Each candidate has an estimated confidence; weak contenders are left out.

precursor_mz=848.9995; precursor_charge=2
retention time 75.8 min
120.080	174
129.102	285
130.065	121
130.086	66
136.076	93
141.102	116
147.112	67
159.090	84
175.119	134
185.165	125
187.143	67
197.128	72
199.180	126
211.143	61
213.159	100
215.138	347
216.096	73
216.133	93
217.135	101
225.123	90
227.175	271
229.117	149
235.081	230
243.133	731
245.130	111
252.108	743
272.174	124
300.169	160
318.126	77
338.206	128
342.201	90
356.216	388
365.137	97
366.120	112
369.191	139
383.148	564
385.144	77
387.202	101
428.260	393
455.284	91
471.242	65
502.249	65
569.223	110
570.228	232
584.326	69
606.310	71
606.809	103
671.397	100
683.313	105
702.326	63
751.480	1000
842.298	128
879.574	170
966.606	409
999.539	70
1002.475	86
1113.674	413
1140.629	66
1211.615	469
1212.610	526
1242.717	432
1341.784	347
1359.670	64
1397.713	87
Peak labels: 175.12: y1 +R, 428.26: y4 +PVG, 751.48: y7 +PLL, 879.57: y8 +K, 966.61: y9 +S, 1113.67: y10 +F, 1242.72: y11 +E, 1341.78: y12 +V, 671.40: y12++, 243.13: b2 +EL, 356.22: b3 +I, 455.28: b4 +V, 584.33: b5 +E, 225.12: b2-H2O, 338.21: b3-H2O, 215.14: a2, 185.17: IV-CO internal, 197.13: PV internal, 199.18: LI-CO internal, 211.14: PL internal, 213.16: IV internal, 216.13: SK internal, 227.18: LI internal, 229.12: VE internal, 342.20: IVE internal, 120.08: imm F
Suggested sequence: ELIVEFSKPLLPVGR (near certain, 99%)
Elemental formula: C80H133N19O21; Theoretical neutral mass: 1695.9923 Da; Precursor error: -4.6 ppm; Explained intensity: 52%; Backbone bonds with an ion: 9 of 14; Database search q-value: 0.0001; Organism: Mus musculus; Neutral mass: 1695.984 Da; Order not shown by the fragments: E1-L2, P9-L11, P12-G14

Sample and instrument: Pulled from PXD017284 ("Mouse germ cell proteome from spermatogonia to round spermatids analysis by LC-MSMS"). Source species: Mus musculus. Sample conditions: material: male germ cells; fraction: fraction 5. Enzyme: trypsin. Fragmentation: HCD; instrument: Q Exactive HF.